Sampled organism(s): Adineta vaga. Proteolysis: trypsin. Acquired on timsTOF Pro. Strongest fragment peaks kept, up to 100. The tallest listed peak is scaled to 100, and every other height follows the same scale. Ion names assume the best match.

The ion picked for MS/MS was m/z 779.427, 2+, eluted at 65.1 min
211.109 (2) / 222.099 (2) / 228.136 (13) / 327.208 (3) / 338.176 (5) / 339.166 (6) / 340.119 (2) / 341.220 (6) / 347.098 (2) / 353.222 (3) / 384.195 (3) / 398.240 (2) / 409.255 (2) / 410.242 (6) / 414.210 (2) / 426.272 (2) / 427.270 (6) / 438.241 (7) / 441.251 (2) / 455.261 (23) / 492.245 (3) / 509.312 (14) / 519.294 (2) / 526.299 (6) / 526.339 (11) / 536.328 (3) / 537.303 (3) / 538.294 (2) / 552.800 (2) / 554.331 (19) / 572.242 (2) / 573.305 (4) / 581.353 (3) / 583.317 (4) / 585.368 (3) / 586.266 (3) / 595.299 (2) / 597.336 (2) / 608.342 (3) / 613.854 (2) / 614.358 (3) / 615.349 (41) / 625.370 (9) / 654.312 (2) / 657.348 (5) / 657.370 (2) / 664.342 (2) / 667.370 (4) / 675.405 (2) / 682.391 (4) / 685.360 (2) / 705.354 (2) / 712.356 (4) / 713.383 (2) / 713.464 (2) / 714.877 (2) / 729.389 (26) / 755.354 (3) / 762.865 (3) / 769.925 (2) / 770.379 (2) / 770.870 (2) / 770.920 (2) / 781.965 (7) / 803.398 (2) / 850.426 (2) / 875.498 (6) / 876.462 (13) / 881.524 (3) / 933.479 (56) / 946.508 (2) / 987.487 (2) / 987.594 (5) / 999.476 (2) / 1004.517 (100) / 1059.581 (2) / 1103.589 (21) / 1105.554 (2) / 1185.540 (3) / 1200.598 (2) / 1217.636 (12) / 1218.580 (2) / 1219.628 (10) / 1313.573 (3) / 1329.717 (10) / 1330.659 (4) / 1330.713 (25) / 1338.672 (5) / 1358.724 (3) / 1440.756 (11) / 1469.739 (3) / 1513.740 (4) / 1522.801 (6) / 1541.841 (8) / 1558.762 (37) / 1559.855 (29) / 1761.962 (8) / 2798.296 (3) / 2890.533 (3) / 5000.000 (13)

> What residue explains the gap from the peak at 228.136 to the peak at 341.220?
The gap comes to 113.084. The residue that fits is leucine or isoleucine (L/I), residue mass 113.084.

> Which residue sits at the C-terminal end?
R, that is, arginine.

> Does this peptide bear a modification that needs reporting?
Negative.

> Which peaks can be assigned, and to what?
- y5, 615.349
- y6 +N, 729.389
- y7 +F, 876.462
- y8 +G, 933.479
- y9 +A, 1004.517
- y10 +V, 1103.589
- y11 +N, 1217.636
- y12 +L, 1330.713
- b2 +VQ, 228.136
- b3 +L, 341.220
- b4 +N, 455.261
- b5 +V, 554.331
- b6 +A, 625.370
- b7 +G, 682.391
- y5-H2O, 597.336
- y6-NH3, 712.356
- y9-NH3, 987.487
- y11-NH3, 1200.598
- y12-NH3++, 657.348
- y13-H2O, 1440.756
- b2-NH3, 211.109
- b4-NH3, 438.241
- b5-H2O, 536.328
- b5-NH3, 537.303
- b6-NH3, 608.342
- a4, 427.270
- a5, 526.339
- precursor-NH3++, 770.920
- int LNVA, 398.240

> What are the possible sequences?
VQLNVAGFNPETIR (0.99)

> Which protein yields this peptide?
SHSP domain-containing protein (EDS130_LOCUS9861, A0A813WGQ1, Adineta ricciae), residues 95 to 108; the same sequence is also encoded elsewhere (other genes: 2).

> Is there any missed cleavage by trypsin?
It has none.

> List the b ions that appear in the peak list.
b2, b3, b4, b5, b6 and b7.

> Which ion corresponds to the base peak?
Peak m/z 1004.517 -> y9: the last 9 residues (AGFNPETIR), charge 1+.